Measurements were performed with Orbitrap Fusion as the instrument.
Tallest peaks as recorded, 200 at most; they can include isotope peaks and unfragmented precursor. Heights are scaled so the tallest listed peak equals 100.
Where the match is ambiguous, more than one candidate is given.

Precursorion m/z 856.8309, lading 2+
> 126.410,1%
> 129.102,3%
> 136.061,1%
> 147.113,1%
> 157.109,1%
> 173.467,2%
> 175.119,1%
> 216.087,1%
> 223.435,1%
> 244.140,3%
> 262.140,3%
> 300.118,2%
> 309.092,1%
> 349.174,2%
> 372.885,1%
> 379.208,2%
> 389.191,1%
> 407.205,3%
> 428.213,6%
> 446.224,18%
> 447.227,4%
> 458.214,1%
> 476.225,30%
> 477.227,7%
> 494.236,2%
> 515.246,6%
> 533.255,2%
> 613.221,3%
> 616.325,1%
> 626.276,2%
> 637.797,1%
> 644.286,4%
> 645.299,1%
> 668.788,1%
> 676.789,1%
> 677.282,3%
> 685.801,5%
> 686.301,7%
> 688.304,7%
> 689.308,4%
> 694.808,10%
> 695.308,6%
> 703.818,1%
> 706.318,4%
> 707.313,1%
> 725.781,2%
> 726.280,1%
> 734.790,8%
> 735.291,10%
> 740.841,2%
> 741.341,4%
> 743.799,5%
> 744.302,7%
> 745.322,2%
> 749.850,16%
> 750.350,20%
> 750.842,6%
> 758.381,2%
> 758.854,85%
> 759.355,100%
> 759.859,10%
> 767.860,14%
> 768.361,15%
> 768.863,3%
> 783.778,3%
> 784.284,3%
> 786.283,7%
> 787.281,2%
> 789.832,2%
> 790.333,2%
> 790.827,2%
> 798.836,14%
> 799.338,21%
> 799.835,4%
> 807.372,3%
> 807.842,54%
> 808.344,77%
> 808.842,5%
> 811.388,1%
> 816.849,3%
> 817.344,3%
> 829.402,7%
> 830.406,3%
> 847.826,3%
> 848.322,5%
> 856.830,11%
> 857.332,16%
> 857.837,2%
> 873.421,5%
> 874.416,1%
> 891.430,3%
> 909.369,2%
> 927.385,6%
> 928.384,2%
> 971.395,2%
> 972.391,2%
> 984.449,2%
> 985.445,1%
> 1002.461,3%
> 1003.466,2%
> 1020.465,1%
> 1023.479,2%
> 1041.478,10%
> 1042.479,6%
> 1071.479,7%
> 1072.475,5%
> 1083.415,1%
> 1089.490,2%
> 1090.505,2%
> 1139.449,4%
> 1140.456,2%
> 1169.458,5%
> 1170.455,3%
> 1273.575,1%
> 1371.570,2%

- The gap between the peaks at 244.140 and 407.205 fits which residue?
  The gap is 163.065, which matches tyrosine (Y), residue mass 163.063.

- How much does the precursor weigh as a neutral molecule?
  With 1.00728 as the proton mass, (m/z − 1.00728) × 2 = 1711.647 Da.

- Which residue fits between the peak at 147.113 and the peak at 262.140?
  The peaks are 115.027 apart, matching aspartate (D) with residue mass 115.027.

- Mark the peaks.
  - y1-H2O, 129.10
- y1, 147.11
- b2, 244.14
- y2, 262.14
- int PSD, 300.12
- y3, 349.17
- a3, 379.21
- b3-H2O, 389.19
- b3, 407.21
- y4-H2O, 428.21
- y4, 446.22
- y4 M+1, 447.23
- b4-H3PO4, 476.23
- b4-H3PO4 M+1, 477.23
- y5-H3PO4, 515.25
- y5, 613.22
- y6-H3PO4, 644.29
- y6-H3PO4 M+1, 645.30
- b12-H3PO4^2, 677.28
- b6-H3PO4, 688.30
- b6-H3PO4 M+1, 689.31
- b13-H3PO4^2, 734.79
- b13-H3PO4^2 M+1, 735.29
- b7-H3PO4, 745.32
- b13^2, 783.78
- b13^2 M+1, 784.28
- b6, 786.28
- b6 M+1, 787.28
- precursor-H3PO4^2, 807.84
- precursor-H3PO4^2 M+1, 808.34
- precursor-H3PO4^2 M+2, 808.84
- y8-H3PO4, 829.40
- y8-H3PO4 M+1, 830.41
- precursor-H2O^2, 847.83
- precursor-NH3^2, 848.32
- precursor^2, 856.83
- precursor^2 M+1, 857.33
- precursor^2 M+2, 857.84
- b8-H3PO4, 873.42
- b8-H3PO4 M+1, 874.42
- y8-H2O, 909.37
- y8, 927.39
- y8 M+1, 928.38
- b8, 971.40
- b8 M+1, 972.39
- b9-H3PO4, 1002.46
- b9-H3PO4 M+1, 1003.47
- y10-H3PO4, 1041.48
- y10-H3PO4 M+1, 1042.48
- b9-NH3, 1083.42
- y10, 1139.45
- y10 M+1, 1140.46
- b10-H3PO4, 1169.46
- b10-H3PO4 M+1, 1170.46
- y12-H3PO4, 1371.57

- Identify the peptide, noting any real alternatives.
  * RSYS[+79.9663]PDGKES[+79.9663]PSDK	0.98

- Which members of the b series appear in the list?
  b2, b3, b6, b8 and b13.

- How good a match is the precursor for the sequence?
  Taking 856.8319 as the calculated m/z, the error equals -1.1 ppm.

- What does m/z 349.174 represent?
  The identity of the m/z 349.174 peak is y3: the last 3 residues (SDK), charge 1+.

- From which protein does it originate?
  Matrin-3 (MATR3, P43243), residues 595 to 608.